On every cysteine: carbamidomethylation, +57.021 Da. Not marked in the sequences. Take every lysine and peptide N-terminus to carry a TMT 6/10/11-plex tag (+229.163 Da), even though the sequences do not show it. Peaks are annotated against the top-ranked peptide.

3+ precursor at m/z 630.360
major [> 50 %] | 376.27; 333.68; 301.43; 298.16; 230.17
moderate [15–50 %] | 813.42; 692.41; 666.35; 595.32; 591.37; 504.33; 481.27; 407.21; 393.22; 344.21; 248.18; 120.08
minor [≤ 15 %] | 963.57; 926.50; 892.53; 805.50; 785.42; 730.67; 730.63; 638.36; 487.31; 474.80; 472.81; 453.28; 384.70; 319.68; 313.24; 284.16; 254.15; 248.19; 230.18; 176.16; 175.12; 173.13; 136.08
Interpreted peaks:
- b4^2+, 333.68
- cleaved tag, 230.17
- y1, 376.27
- b3^2+, 298.16
- y4, 692.41
- y3, 591.37
- b4, 666.35
- imm. F, 120.08
- b2, 481.27
- b5^2+, 407.21
- b5, 813.42
- b1, 344.21
- b3, 595.32
- y2, 504.33
- a5, 785.42
- y2-NH3, 487.31
- y6, 892.53
- y7, 963.57
- a2, 453.28
- a4, 638.36
- y5, 805.50
- b6, 926.50
Peptide matches:
1. NHNAFLASLTSQK, 0.99
Formula: C78[13C]8H139N21[15N]2O24; Share of listed intensity explained: 74%; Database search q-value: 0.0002; Species: Mus musculus; Measured neutral mass: 1888.058 Da; Order taken from the database: none

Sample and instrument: Biological source: Mus musculus. Sample details: run type: fraction series; material: hippocampus; time: 12 months of age; extract: RIPA-insoluble fraction (8 M urea, 2% SDS); tmt mix: wild type and N40K transgenic; fraction: 28. Protease for the digest: trypsin. Instrument and fragmentation method: Q Exactive HF, HCD.